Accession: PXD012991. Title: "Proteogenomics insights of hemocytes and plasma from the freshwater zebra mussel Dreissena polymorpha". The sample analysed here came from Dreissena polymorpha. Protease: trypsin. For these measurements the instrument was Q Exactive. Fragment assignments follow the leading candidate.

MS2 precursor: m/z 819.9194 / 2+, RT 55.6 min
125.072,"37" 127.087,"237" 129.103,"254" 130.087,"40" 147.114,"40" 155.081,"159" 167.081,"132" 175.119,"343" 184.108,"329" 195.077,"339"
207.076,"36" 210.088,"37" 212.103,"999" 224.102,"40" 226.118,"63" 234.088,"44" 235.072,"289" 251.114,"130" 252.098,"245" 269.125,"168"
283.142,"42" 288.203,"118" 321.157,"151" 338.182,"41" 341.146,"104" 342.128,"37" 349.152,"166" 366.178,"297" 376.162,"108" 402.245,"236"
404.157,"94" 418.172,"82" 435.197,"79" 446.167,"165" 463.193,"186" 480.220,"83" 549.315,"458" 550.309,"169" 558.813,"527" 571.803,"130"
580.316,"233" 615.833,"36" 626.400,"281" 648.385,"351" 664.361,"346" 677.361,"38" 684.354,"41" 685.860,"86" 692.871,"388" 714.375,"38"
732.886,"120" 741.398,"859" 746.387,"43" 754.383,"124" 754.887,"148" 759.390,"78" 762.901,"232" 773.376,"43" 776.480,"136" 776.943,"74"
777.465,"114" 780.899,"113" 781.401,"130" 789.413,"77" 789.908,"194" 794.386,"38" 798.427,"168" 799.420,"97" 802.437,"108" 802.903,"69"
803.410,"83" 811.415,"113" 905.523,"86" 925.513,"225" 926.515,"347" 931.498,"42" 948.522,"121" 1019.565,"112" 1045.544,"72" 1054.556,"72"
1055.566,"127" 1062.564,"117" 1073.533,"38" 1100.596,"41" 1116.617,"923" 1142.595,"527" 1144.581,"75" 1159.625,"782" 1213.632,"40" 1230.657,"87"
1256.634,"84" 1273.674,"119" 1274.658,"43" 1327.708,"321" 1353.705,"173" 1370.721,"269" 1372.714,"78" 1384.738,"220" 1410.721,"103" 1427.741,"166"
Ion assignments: 175.12 [y1], 288.20 [y2], 402.25 [y3], 549.32 [y4], 648.39 [y5], 948.52 [y7], 1062.56 [y8], 1159.63 [y9], 580.32 [y9++], 1273.67 [y10], 1370.72 [y11], 685.86 [y11++], 1427.74 [y12], 714.38 [y12++], 762.90 [y13++], 212.10 [b2], 269.13 [b3], 366.18 [b4], 480.22 [b5], 931.50 [y7-NH3], 1045.54 [y8-NH3], 1142.60 [y9-NH3], 571.80 [y9-NH3++], 1256.63 [y10-NH3], 1353.71 [y11-NH3], 1410.72 [y12-NH3], 754.38 [y13-NH3++], 195.08 [b2-NH3], 251.11 [b3-H2O], 252.10 [b3-NH3], 349.15 [b4-NH3], 463.19 [b5-NH3], 184.11 [a2], 338.18 [a4], 811.42 [prec-NH3++], 127.09 [internal PG-CO], 155.08 [internal PG], 341.15 [internal PNE], 754.89 [y13-NH3++ iso1]
Shortlist: {"NPGPNPNEK(+43.01)VFNIR": "70%", "something else": "30%"}